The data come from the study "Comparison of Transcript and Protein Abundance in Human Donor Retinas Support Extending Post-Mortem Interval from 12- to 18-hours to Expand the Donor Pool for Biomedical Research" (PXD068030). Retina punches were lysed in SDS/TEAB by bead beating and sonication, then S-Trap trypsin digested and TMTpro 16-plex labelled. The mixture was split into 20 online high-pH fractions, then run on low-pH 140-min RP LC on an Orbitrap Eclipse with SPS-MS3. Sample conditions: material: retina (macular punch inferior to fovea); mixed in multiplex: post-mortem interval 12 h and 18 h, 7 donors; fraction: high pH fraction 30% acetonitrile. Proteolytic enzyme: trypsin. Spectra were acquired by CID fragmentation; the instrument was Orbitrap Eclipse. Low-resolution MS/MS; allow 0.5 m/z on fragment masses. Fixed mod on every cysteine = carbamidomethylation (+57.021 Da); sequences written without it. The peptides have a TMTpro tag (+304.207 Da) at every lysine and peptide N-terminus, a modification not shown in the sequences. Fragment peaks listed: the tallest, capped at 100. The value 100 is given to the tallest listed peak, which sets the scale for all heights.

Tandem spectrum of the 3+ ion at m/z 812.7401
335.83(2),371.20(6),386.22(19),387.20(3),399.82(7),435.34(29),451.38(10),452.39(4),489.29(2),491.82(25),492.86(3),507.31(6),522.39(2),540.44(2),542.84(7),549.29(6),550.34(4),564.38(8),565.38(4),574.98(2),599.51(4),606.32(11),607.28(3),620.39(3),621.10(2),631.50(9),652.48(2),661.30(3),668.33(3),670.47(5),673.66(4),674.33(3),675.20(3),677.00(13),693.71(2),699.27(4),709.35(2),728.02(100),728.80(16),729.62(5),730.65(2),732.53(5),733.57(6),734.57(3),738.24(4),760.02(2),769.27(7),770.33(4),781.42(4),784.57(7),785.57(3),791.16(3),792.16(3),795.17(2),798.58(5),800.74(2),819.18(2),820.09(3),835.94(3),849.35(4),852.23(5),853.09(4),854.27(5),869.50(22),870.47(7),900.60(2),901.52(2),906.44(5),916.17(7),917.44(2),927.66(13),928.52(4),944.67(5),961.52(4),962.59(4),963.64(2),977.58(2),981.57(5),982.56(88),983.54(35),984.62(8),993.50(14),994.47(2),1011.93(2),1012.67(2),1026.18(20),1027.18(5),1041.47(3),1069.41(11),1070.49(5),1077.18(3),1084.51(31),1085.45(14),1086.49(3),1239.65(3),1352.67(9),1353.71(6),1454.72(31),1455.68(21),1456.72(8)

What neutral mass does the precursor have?
The m/z less the proton mass (1.00728), all multiplied by 3, is 2435.198 Da.

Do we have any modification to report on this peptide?
No modification to report.

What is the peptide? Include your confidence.
TTYQALPCLPSMYGYPNR
Probability correct: 99%
Close rivals: nothing close

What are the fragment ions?
mz,ion
386.22,y3
387.20,y3 iso1
435.34,b5^2
489.29,b2-H2O
491.82,b6^2
507.31,b2
542.84,y9^2
549.29,y4
606.32,y5
607.28,y5 iso1
677.00,b9^2
728.02,y12^2
781.42,b4-NH3
798.58,b4
869.50,b5
870.47,b5 iso1
982.56,b6
983.54,b6 iso1
1026.18,b15^2
1084.51,y9
1085.45,y9 iso1
1239.65,b8
1352.67,b9
1353.71,b9 iso1
1454.72,y12
1455.68,y12 iso1

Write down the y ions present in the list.
y3, y4, y5, y9 and y12.

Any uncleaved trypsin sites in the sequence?
No.

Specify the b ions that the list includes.
b2, b4, b5, b6, b8, b9 and b15.